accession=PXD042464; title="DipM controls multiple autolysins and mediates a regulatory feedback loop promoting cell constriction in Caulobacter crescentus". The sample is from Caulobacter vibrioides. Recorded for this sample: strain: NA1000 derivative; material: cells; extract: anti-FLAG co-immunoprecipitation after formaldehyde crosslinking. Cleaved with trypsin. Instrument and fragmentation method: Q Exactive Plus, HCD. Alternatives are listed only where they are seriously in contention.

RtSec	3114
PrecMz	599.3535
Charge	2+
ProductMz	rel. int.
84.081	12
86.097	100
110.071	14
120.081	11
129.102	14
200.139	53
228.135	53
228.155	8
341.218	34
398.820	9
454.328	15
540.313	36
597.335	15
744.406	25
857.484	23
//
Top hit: NLILFGPPAAGK
Estimated confidence: 90%
Modified residues: none | Calculated monoisotopic mass: 1196.6917 Da | Mass error: +0.6 ppm | Backbone bonds with an ion: 5 of 11 | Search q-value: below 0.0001 | Species: Caulobacter vibrioides | Precursor neutral mass: 1196.692 Da | Residues the ladder does not order: N1-L2, P7-K12
Assignments: 84.081 imm. K-17; 86.097 imm. L/I; 120.081 imm. F; 129.102 y1-18; 200.139 a2; 228.135 b2; 341.218 b3; 540.313 y6; 597.335 y7; 744.406 y8; 857.484 y9